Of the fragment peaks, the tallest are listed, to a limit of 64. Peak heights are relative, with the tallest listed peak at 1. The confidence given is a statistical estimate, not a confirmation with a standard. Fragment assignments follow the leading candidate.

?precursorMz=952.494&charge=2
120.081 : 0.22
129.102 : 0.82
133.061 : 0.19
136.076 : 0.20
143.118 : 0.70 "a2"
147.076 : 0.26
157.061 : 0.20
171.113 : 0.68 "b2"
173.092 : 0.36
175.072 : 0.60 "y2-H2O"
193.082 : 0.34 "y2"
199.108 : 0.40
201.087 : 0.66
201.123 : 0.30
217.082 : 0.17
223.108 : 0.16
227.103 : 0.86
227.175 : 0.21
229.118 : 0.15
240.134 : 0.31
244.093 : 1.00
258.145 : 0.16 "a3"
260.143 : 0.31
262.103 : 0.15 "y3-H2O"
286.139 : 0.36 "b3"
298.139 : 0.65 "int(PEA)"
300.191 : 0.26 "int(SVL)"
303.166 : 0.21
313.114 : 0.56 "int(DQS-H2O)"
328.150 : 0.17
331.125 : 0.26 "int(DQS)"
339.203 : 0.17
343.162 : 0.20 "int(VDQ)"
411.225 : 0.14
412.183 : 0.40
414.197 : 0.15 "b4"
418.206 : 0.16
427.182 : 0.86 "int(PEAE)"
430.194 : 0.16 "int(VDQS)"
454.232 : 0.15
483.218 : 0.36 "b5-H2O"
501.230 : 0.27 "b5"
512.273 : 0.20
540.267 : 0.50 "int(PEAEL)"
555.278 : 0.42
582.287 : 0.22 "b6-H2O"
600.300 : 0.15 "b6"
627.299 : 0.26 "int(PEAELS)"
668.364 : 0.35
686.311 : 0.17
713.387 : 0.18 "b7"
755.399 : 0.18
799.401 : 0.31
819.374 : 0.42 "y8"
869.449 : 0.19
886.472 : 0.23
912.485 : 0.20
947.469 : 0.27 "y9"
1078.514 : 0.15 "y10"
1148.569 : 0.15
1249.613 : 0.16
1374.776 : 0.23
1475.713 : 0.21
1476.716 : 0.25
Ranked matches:
  AVDQSVLLMKPEAELSSS (90%)
Calculated mass: 1902.9608 Da; Matched intensity: 44%; Cleavages seen: 10 of 17; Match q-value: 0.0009; Observed mass: 1902.973 Da; Cleavage: one end was not made by the enzyme; Residues whose order the peaks leave open: A1-V2, P11-S16

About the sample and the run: Cleavage enzyme: trypsin. The instrument in this experiment was Q Exactive.